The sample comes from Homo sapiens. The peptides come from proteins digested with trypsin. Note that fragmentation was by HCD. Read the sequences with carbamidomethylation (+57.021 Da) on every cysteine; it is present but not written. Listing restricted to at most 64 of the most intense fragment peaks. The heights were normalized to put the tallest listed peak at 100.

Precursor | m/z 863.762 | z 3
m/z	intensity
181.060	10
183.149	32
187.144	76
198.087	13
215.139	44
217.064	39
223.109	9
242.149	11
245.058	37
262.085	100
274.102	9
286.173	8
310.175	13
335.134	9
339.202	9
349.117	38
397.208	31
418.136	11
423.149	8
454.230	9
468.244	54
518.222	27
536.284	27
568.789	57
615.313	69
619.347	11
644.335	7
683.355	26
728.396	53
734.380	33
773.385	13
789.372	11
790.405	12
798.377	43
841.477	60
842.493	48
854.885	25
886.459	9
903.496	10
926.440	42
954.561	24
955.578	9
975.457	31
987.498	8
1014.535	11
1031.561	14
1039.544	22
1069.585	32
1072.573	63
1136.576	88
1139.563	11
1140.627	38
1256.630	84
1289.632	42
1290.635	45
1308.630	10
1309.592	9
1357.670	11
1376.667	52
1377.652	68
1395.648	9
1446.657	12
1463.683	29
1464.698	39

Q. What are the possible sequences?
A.
  TILQGNYIQYSGDPLQDFTLM(+15.99)R: 99%

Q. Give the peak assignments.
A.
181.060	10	?
183.149	32	?
187.144	76	a2
198.087	13	?
215.139	44	b2
217.064	39	?
223.109	9	?
242.149	11	?
245.058	37	?
262.085	100	?
274.102	9	?
286.173	8	?
310.175	13	?
335.134	9	internal GNY
339.202	9	internal PLQ
349.117	38	?
397.208	31	?
418.136	11	?
423.149	8	internal YSGD
454.230	9	internal DPLQ
468.244	54	?
518.222	27	?
536.284	27	y4
568.789	57	y9^2
615.313	69	?
619.347	11	?
644.335	7	?
683.355	26	y5
728.396	53	?
734.380	33	y6-CH4SO
773.385	13	b7-NH3
789.372	11	?
790.405	12	b7
798.377	43	y6
841.477	60	?
842.493	48	?
854.885	25	?
886.459	9	b8-NH3
903.496	10	b8
926.440	42	y7
954.561	24	?
955.578	9	?
975.457	31	?
987.498	8	?
1014.535	11	b9-NH3
1031.561	14	b9
1039.544	22	y8
1069.585	32	?
1072.573	63	y9-CH4SO
1136.576	88	y9
1139.563	11	?
1140.627	38	?
1256.630	84	?
1289.632	42	?
1290.635	45	y11-H2O
1308.630	10	y11
1309.592	9	?
1357.670	11	?
1376.667	52	?
1377.652	68	y12-H2O
1395.648	9	y12
1446.657	12	?
1463.683	29	?
1464.698	39	?

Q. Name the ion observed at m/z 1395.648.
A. For m/z 1395.648, the assignment is y12: the last 12 residues (SGDPLQDFTLMR), charge 1+.

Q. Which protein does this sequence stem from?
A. CCAAT/enhancer-binding protein zeta (CEBPZ, Q03701), residues 733 to 754.